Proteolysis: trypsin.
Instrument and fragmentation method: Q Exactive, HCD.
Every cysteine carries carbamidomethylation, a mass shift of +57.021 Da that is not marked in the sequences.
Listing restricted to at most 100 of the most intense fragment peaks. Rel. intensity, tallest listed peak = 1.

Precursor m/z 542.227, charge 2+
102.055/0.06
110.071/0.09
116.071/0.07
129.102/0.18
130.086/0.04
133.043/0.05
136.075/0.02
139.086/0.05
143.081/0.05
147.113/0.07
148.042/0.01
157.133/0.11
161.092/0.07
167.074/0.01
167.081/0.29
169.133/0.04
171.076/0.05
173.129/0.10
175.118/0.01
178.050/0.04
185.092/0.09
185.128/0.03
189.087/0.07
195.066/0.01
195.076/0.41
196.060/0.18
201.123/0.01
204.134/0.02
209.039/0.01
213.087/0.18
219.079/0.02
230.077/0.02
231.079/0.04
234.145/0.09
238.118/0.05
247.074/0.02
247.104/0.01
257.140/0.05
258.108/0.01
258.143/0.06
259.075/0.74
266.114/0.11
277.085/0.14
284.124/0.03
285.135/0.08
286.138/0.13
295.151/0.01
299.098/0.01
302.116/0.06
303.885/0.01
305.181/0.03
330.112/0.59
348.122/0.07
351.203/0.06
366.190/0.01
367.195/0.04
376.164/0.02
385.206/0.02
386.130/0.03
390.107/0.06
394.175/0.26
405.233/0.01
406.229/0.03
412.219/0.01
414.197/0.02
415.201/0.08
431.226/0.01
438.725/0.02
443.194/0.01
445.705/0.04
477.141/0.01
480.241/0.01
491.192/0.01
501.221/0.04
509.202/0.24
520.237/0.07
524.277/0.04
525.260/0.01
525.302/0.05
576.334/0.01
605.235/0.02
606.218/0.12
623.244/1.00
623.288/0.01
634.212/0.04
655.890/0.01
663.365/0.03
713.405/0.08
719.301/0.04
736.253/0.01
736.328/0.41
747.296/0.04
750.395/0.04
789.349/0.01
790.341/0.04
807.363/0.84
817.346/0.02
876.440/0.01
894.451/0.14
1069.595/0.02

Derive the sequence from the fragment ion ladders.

The precursor at m/z 542.227 with charge 2+ has a neutral mass of 1082.439 Da.

y ions in order from the C-terminus, measured from water plus a proton (19.018):
y1 147.113: +128.095 = K
y2 234.145: +87.032 = S
y3 394.175: +160.030 = C(+57.02)
y4 509.202: +115.027 = D
y5 623.244: +114.042 = N
y6 736.328: +113.084 = L/I
y7 807.363: +71.035 = A
Between the last y ion and the whole peptide (MH+): 276.08 = a gap consistent with E + M(+15.99)

Start at 1.007 (a proton) and follow the b series from the N-terminus:
b2 277.085: +276.078 = a gap consistent with E + M(+15.99)
b3 348.122: +71.037 = A

Together the steps give {276.078}ALNDCSK, with each open stretch written as its mass. L is written for L/I.

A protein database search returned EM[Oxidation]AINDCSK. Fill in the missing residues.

- EM[Oxidation]: calculated 276.078, observed 276.078
Calculated mass 1082.437 Da; observed 1082.439 Da.

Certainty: 99%
Marked peaks:
- 147.11: y1
- 234.15: y2
- 394.18: y3
- 509.20: y4
- 623.24: y5
- 736.33: y6
- 807.36: y7
- 277.09: b2
- 348.12: b3
- 129.10: y1-H2O
- 130.09: y1-NH3
- 376.16: y3-H2O
- 491.19: y4-H2O
- 605.24: y5-H2O
- 606.22: y5-NH3
- 719.30: y6-NH3
- 789.35: y7-H2O
- 790.34: y7-NH3
- 213.09: b2-CH4SO
- 259.08: b2-H2O
- 284.12: b3-CH4SO
- 330.11: b3-H2O
- 443.19: b4-H2O
- 102.06: a1
- 157.13: internal-AI-CO
- 185.13: internal-AI
- 219.08: internal-M[Oxidation]A
- 230.08: internal-ND
- 390.11: internal-NDC
- 414.20: internal-AIND
- 477.14: internal-NDCS
- 133.04: imm. C(cam)